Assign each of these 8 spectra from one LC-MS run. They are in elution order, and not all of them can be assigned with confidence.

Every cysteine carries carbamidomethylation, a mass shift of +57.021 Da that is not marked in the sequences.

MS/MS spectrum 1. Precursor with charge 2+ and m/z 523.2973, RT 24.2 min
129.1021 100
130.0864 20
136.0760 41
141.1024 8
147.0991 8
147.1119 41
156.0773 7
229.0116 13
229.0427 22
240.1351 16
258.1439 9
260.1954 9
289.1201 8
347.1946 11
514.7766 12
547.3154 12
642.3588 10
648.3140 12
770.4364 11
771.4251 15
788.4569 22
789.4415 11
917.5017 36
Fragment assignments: 129.1021: y1-18, 130.0864: y1-17, 147.1119: y1, 240.1351: b2-18, 258.1439: b2, 347.1946: y3, 514.7766: prec-17^2, 547.3154: y5, 770.4364: b7, 771.4251: y7-17, 788.4569: y7, 917.5017: y8
Possible sequences:
  KEQISLAEK [very high, 99%]
Theoretical neutral mass: 1044.5815 Da
Cleavages seen: 6 of 8

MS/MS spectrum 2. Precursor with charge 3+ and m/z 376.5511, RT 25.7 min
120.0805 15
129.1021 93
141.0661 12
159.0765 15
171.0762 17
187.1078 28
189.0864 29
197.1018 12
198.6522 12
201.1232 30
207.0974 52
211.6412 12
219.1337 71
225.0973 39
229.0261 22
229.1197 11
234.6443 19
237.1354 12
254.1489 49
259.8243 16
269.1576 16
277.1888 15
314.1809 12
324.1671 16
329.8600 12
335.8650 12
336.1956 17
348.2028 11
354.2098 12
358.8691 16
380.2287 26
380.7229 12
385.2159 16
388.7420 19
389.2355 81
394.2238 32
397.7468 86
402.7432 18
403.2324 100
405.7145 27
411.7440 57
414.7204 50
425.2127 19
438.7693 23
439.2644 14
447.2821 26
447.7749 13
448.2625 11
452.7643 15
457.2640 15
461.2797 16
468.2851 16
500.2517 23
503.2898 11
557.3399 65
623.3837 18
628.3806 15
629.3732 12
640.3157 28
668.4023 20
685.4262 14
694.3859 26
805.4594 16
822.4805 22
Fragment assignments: 129.1021: b2^2, 189.0864: y2-18, 207.0974: y2, 234.6443: b4-17^2, 324.1671: int. SHV, 402.7432: b7-18^2, 403.2324: b7-17^2, 411.7440: b7^2, 425.2127: y4-18, 452.7643: b8-17^2, 461.2797: b8^2, 468.2851: b4-17, 503.2898: b9-17^2, 668.4023: b6-17, 685.4262: b6, 805.4594: b7-17, 822.4805: b7
Possible sequences:
  KKIDLSHVTS [low, 60%]

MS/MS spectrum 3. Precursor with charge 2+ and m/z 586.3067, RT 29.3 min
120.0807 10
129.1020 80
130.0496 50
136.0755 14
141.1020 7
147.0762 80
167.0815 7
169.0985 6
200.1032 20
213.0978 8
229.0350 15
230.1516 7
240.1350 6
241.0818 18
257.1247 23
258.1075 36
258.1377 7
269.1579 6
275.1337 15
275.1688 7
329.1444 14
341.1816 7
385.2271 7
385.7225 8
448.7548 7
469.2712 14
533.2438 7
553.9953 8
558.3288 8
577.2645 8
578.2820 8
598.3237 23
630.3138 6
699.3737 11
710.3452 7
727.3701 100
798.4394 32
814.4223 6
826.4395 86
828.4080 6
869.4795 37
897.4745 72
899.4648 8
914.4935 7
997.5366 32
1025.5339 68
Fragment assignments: 130.0496: y1-17, 147.0762: y1, 200.1032: int. AQ, 257.1247: y2-18, 258.1075: y2-17, 275.1337: y2, 329.1444: y3-17, 598.3237: b6-17, 798.4394: a9, 826.4395: b9, 869.4795: a10, 897.4745: b10, 997.5366: a11, 1025.5339: b11
Possible sequences:
  KATLNSGPGAQQ [high, 90%]
  RLQAEEVAQQ [very low, 5%]
Theoretical neutral mass: 1170.5993 Da
Cleavages seen: 3 of 11

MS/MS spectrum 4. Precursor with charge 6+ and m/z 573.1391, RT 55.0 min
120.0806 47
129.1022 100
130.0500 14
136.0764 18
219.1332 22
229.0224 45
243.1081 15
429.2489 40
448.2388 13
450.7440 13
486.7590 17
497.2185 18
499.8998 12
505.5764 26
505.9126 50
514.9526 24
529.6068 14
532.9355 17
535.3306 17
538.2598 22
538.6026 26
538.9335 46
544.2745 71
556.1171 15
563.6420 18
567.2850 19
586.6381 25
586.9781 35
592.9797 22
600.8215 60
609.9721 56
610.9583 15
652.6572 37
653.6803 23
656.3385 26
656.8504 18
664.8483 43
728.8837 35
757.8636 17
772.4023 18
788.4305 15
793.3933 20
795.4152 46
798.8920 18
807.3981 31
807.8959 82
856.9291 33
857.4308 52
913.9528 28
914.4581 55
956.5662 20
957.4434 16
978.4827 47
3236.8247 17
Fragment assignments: no assignments
Possible sequences: none found

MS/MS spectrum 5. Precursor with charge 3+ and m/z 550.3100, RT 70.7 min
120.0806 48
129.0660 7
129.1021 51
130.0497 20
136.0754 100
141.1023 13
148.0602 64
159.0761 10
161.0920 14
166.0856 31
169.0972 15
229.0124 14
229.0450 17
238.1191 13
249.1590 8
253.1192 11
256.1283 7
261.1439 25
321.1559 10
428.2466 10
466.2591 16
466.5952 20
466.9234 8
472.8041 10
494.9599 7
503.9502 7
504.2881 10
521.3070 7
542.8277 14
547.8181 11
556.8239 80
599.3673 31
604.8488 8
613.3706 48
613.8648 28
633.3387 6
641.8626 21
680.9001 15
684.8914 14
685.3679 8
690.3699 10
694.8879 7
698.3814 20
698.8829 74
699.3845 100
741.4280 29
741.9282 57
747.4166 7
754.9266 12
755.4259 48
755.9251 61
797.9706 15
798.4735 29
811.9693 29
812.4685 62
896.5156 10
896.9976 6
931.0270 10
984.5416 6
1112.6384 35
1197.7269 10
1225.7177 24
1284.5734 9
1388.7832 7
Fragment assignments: 130.0497: y1-18, 136.0754: imm. Y, 148.0602: y1, 261.1439: y2, 521.3070: b9^2, 547.8181: b10-18^2, 556.8239: b10^2, 604.8488: b11-17^2, 613.3706: b11^2, 694.8879: b12^2, 1112.6384: b10, 1197.7269: a11, 1225.7177: b11, 1388.7832: b12
Possible sequences:
  KLEQVRSLSAIYLE [high, 90%]
Theoretical neutral mass: 1647.9196 Da
Cleavages seen: 5 of 13

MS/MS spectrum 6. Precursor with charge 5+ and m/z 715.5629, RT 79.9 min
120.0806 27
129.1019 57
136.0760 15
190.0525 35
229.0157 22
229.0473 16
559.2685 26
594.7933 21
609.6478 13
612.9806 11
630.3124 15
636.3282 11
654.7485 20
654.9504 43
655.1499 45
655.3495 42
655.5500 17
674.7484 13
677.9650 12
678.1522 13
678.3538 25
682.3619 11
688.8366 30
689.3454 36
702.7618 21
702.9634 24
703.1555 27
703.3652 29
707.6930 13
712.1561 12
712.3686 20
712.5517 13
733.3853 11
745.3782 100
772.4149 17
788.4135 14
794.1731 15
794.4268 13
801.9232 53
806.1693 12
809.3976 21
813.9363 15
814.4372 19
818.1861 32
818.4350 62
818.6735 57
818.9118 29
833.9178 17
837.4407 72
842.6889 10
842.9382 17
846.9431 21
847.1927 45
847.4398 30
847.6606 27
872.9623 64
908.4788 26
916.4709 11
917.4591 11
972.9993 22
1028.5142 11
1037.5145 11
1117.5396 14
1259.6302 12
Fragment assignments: no assignments
Possible sequences: no confident match
Seems to contain ions of: KKSESEVEEAAAIIAQRPDNPREFF, 4+, precursor 716.12. Ions: 689.3454: b6, 788.4135: b7, 809.3976: y6, 917.4591: b8, 1117.5396: b10

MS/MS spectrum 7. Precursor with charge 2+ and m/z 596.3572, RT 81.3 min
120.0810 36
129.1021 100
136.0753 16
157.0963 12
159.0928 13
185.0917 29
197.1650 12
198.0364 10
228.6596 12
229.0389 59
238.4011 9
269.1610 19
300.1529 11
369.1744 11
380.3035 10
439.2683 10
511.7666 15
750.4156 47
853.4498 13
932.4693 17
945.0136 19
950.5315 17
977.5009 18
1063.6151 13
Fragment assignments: 269.1610: y2, 369.1744: int. PDVG, 439.2683: y4, 750.4156: y7, 950.5315: y9, 1063.6151: y10
Possible sequences:
  KISIPDVGLHL [very high, 99%]
Theoretical neutral mass: 1190.7023 Da
Cleavages seen: 5 of 10

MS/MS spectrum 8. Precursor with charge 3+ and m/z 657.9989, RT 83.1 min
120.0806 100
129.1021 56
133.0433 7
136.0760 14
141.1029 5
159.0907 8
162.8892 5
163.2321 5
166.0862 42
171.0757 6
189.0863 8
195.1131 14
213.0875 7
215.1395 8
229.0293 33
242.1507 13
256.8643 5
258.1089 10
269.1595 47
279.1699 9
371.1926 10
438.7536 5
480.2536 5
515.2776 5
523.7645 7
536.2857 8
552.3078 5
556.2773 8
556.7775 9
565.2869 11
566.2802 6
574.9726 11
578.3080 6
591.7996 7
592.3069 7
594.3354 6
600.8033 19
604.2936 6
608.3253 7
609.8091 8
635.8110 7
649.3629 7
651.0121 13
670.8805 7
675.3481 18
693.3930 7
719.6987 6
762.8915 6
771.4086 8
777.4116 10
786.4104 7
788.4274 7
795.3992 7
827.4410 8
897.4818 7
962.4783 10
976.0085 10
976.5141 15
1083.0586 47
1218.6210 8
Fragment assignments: no assignments
Possible sequences: no confident match

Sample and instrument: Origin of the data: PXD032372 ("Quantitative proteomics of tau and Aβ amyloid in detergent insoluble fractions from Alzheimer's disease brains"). Source organism: Homo sapiens. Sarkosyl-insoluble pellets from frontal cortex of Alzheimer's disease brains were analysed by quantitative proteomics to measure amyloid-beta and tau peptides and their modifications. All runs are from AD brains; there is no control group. Experimental condition: material: frontal cortex; clinical group: Alzheimer's disease. The proteins underwent Lys-N digestion. For these measurements the instrument was Orbitrap Eclipse and fragmentation was done by HCD.